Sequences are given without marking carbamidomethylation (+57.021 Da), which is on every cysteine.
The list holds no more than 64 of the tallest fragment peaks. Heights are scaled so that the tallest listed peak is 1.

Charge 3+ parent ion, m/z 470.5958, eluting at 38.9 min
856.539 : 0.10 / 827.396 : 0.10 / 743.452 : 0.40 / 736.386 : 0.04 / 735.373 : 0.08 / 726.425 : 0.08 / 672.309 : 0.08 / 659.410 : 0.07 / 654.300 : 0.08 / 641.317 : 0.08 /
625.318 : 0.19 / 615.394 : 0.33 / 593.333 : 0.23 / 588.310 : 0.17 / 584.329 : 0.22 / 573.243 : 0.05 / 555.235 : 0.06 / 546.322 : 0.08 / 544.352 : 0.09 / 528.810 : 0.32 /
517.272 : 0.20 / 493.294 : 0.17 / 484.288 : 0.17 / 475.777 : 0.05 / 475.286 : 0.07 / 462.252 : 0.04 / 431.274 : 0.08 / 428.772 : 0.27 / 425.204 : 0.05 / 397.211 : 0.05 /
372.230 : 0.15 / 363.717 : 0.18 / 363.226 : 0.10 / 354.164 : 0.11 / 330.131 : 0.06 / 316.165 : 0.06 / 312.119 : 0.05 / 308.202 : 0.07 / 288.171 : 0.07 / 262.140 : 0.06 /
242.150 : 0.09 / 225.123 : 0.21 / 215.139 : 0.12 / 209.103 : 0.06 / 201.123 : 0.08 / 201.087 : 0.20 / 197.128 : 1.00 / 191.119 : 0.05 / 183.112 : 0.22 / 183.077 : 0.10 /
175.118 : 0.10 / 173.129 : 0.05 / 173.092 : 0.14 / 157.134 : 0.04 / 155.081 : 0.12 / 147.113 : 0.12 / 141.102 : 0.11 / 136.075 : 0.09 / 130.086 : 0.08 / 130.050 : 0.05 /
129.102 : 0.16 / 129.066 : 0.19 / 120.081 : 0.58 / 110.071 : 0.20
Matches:
1) [-18.0106]-EIEAEIQALRQK [75%]
Neutral mass: 1408.766 Da
Interpreted peaks: a2 197.128, y6 743.452, y5 615.394, y9++ 528.810, y7++ 428.772, y10++ 593.333, y10-H2O++ 584.329, b2 225.123, int(EA) 201.087, y6-NH3++ 363.717, y8++ 493.294, y8-H2O++ 484.288, y1-H2O 129.102, y6++ 372.230, int(EA-CO) 173.092, y1 147.113, b3 354.164, y7 856.539, int(EA-H2O) 183.077, y4 544.352, int(IQ) 242.150, y1-NH3 130.086, y3 431.274, y6-NH3 726.425, y5++ 308.202, int(EAE) 330.131, a4 397.211, int(EAE-H2O) 312.119, b4 425.204

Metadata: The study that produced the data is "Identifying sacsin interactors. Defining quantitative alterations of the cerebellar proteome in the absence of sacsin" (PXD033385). The study covers Homo sapiens and Mus musculus. The study asks what sacsin, the protein lost in the neurodegenerative ataxia ARSACS, does in neurons. Endogenous sacsin was immunoprecipitated from SH-SY5Y cells differentiated into neurons, with SACS knockout cells as the negative control, to find its interactors. Label-free proteomics compared cerebella of 5-month-old Sacs knockout and wild-type mice (3 each, each injected twice). Recorded for this sample: strain: C57BL/6; material: cerebellum; genotype: wild type; extract: whole tissue lysate (8 M urea); method: Orbitrap Exploris 480. Cleavage enzyme: trypsin. Fragmented using HCD.